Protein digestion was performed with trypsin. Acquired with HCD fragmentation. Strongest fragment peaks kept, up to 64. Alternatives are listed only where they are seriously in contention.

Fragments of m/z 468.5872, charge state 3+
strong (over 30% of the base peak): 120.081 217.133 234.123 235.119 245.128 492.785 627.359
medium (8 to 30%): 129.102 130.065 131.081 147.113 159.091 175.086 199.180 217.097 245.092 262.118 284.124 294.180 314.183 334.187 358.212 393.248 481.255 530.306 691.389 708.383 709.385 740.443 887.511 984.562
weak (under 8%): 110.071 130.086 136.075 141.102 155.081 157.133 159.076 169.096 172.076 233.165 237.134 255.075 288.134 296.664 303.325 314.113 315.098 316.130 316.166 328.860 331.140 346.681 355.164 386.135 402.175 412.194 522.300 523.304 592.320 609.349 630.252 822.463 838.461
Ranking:
1. NFSAPFIPHVFK - secure
Formula: C70H98N16O15
Intensity explained: 75%
Bonds covered: 9 of 11
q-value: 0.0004
Observed mass: 1402.740 Da
Cleavage: one end was not made by the enzyme
Stretches of unproven order: N1-F2, S3-A4
Assignments: 147.113 [y1 +K], 294.180 [y2 +F], 393.248 [y3 +V], 530.306 [y4 +H], 627.359 [y5 +P], 314.183 [y5++], 740.443 [y6 +I], 887.511 [y7 +F], 984.562 [y8 +P], 492.785 [y8++], 262.118 [b2 +NF], 129.102 [y1-H2O], 130.086 [y1-NH3], 245.092 [b2-NH3], 331.140 [b3-H2O], 402.175 [b4-H2O], 234.123 [a2], 131.081 [int(SA-CO)], 141.102 [int(AP-CO)], 159.076 [int(SA)], 169.096 [int(AP)], 217.133 [int(PF-CO)], 235.119 [int(PH)], 237.134 [int(HV)], 245.128 [int(PF)], 316.166 [int(APF)], 334.187 [int(PHV)], 358.212 [int(PFI)], 481.255 [int(PHVF)], 592.320 [int(PFIPH)], 691.389 [int(PFIPHV)], 110.071 [Imm-H], 120.081 [Imm-F]